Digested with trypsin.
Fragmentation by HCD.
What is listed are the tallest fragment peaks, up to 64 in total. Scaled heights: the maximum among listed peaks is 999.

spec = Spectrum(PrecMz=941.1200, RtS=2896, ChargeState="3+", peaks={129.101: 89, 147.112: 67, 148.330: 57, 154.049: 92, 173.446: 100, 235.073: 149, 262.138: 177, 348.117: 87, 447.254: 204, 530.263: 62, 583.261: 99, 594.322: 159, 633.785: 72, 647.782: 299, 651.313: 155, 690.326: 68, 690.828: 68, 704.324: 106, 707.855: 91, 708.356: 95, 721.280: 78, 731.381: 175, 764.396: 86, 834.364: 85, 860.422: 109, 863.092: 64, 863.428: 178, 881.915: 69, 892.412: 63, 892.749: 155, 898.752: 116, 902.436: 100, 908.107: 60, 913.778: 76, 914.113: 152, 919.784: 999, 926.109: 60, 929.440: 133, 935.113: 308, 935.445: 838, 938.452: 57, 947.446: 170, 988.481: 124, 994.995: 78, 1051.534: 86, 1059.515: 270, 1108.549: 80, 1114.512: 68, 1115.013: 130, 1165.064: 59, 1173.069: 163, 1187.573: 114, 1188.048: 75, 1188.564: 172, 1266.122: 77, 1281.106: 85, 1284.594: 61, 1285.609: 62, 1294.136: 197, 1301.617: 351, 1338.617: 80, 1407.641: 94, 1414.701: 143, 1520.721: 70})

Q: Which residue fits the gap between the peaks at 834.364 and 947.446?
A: Difference 113.082, in line with leucine or isoleucine (L/I) (residue mass 113.084).

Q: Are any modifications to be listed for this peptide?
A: Yes. To be listed: oxidation on M2 and dioxidation on W10.

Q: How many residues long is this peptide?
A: 24 amino acid residues.

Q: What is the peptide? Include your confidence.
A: SM[Oxidation]GGKEDLIW[Dioxidation]ELLNQAQEHFGKDK, fairly confident

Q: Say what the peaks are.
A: 919.78 = prec-64(3+), 935.45 = prec-17(3+), 1301.62 = y_11, 935.11 = prec-18(3+), 647.78 = b_11(2+), 1059.52 = y_9, 447.25 = y_4, 1294.14 = y_22(2+), 863.43 = y_22(3+) isotope, 262.14 = y_2, 731.38 = y_6, 947.45 = b_9, 1173.07 = y_19(2+), 594.32 = y_5, 651.31 = y_11(2+), 235.07 = b_2, 1414.70 = y_12, 929.44 = b_9-18, 1115.01 = b_19(2+) isotope, 988.48 = y_8, 1187.57 = y_10, 860.42 = y_7, 704.32 = b_12(2+), 583.26 = b_10(2+), 708.36 = y_12(2+) isotope, 1407.64 = b_12, 707.86 = y_12(2+), 129.10 = y_1-18, 348.12 = int W[Dioxidation]E, 764.40 = y_13(2+), 834.36 = b_8, 1108.55 = y_18(2+), 721.28 = b_7, 1188.05 = b_20(2+), 1520.72 = b_13, 881.92 = b_15(2+), 1114.51 = b_19(2+), 147.11 = y_1, 863.09 = y_22(3+), 1285.61 = y_11-17 isotope, 530.26 = y_9(2+), 1284.59 = y_11-17